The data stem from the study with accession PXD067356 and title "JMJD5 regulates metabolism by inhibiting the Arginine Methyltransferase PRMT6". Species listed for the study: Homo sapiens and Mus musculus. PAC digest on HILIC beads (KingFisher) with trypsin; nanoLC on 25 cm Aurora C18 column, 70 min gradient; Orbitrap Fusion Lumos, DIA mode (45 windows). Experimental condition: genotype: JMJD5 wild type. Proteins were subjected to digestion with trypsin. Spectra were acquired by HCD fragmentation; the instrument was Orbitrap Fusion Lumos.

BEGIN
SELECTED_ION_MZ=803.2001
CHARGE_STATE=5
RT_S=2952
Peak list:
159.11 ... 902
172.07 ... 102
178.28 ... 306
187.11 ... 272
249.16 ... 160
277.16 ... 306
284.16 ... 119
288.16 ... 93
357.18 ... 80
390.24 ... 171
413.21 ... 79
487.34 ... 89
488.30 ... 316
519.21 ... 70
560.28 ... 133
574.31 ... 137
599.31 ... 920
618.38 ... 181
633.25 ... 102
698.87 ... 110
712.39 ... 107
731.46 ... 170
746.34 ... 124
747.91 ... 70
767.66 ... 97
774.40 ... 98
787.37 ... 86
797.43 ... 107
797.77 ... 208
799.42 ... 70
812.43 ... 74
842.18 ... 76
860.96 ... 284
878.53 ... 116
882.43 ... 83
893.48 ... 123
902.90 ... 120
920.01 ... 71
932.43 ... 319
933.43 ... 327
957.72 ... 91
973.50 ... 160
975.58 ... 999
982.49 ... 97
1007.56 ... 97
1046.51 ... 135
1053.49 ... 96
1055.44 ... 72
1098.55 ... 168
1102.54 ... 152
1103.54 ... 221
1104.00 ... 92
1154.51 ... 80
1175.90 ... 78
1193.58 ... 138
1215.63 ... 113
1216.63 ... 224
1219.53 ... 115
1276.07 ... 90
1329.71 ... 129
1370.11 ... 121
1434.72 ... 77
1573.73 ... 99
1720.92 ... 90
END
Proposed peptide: SVTSLC[+57.0215]APEYENIRHYEEIPEYENLPFIMAIRK
Reliability: fairly high
Modifications: carbamidomethylation on C6
Theoretical neutral mass: 4010.9547 Da
Precursor mass error: +2.4 ppm
Explained intensity: 40%
Backbone bonds with an ion: 11 of 32
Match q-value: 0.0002
From protein: FYVE, RhoGEF and PH domain-containing protein 6 (FGD6, Q6ZV73)
Position in protein: 739-771
Order taken from the database: S1-V2, S4-A7, P8-I19, Y22-L25, A30-K33
Fragment assignments: [(159.11, "a2"), (187.11, "b2"), (288.16, "b3"), (357.18, "b4-H2O"), (487.34, "y4"), (488.30, "y8 2+"), (519.21, "PEYE internal"), (574.31, "y14 3+"), (618.38, "y5"), (633.25, "PEYEN internal"), (731.46, "y6"), (746.34, "PEYENI internal"), (747.91, "y12 2+"), (812.43, "y13 2+"), (860.96, "y14 2+"), (878.53, "y7"), (975.58, "y8"), (1098.55, "y26 3+"), (1219.53, "b11-H2O"), (1720.92, "y14")]